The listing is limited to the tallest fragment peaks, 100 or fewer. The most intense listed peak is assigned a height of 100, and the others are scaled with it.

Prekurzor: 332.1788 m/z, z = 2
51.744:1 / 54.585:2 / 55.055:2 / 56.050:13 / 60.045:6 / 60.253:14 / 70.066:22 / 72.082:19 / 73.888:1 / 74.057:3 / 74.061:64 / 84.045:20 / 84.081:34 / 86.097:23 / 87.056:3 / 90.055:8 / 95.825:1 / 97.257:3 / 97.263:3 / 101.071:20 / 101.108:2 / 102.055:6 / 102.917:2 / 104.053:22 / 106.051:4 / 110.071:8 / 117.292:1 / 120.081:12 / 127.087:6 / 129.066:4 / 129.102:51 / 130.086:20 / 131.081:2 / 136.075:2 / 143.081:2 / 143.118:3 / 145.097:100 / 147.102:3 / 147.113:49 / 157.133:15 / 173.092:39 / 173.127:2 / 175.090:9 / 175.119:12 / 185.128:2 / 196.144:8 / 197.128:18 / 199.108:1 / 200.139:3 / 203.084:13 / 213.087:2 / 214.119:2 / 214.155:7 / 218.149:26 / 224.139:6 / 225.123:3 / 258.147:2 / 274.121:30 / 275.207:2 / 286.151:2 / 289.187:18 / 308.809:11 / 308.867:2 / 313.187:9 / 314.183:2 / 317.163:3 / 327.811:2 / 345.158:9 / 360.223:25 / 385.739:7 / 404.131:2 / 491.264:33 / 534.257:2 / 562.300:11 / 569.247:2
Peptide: TAMAAAK
Assignment confidence: very strong, 99%
Runners-up: n/a
Modifications: none
Chemical formula: C27H50N8O9S
Calculated monoisotopic mass: 662.3421 Da
Error: +1.4 ppm
Explained intensity: 63%
Bond coverage: 6 of 6
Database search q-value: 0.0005
From protein: Large ribosomal subunit protein eL24 (RPL24, P83731)
Position in protein: 125-131
Organism: Homo sapiens
Order taken from the database: none
Fragment assignments: 147.113 y1 +K, 218.149 y2 +A, 289.187 y3 +A, 360.223 y4 +A, 491.264 y5 +M, 562.300 y6 +A, 173.092 b2 +TA, 129.102 y1-H2O, 130.086 y1-NH3, 200.139 y2-H2O, 74.061 a1, 145.097 a2, 143.081 int(AA), 175.090 int(AM-CO), 203.084 int(AM), 214.119 int(AAA), 274.121 int(AMA), 345.158 int(AMAA), 84.081 immonium K-NH3, 101.108 immonium K, 104.053 immonium M

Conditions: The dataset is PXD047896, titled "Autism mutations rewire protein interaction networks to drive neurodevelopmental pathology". The biological source of the sample is Homo sapiens. Conditions of this sample: method: Orbitrap Fusion Lumos, label-free. The peptides come from proteins digested with trypsin. MS/MS fragmentation: HCD.